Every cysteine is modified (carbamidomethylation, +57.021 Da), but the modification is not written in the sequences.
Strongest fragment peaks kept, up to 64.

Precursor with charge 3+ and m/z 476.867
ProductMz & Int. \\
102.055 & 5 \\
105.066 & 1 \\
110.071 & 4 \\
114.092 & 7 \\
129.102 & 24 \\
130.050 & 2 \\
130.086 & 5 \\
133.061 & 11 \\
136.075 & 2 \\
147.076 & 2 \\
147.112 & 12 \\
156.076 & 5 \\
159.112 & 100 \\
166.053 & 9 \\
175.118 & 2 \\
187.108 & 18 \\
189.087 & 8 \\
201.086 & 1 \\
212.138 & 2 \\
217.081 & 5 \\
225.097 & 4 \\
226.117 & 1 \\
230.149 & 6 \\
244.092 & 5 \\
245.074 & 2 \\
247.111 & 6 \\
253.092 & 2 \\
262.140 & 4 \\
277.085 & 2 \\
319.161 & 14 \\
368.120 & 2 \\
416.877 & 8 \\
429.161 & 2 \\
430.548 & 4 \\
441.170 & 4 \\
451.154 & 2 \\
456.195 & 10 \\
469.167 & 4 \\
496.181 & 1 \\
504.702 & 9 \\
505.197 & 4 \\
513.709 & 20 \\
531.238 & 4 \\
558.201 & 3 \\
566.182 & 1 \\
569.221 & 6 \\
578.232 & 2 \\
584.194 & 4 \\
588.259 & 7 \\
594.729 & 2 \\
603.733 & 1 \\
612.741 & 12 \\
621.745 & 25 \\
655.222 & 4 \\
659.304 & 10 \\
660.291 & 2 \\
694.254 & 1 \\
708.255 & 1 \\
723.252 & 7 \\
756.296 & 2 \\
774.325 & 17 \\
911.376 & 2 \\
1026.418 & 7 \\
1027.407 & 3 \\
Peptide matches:
1. SVSEN(deam)HDAGPDGDK, probability 99%
Elemental formula: C56H85N17O27; Monoisotopic mass: 1427.5801 Da; Cleavages seen: 11 of 13; Neutral mass: 1427.579 Da; Order not shown by the fragments: S1-V2, P10-D11
Interpreted peaks:
imm E 102.055
imm H 110.071
y1-18 129.102
y1-17 130.086
y1 147.112
a2 159.112
b2 187.108
internal SE-28 189.087
internal SE 217.081
internal N(deam)H-28 225.097
internal AGP 226.117
internal DAG 244.092
internal EN(deam) 245.074
internal N(deam)H 253.092
y2 262.140
y3 319.161
internal N(deam)HD 368.120
b9-17^2 441.170
y9^2 456.195
internal SEN(deam)H 469.167
y10-18^2 504.702
y10-17^2 505.197
y10^2 513.709
y5 531.238
y11-18^2 569.221
y11^2 578.232
y6 588.259
y12-18^2 612.741
y12^2 621.745
y7 659.304
y8 774.325
y9 911.376
y10 1026.418

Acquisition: Sample origin: Homo sapiens. Experimental condition: material: colorectal tissue, microdissected cells (FFPE); clinical group: adenoma. Fragmentation was carried out by HCD.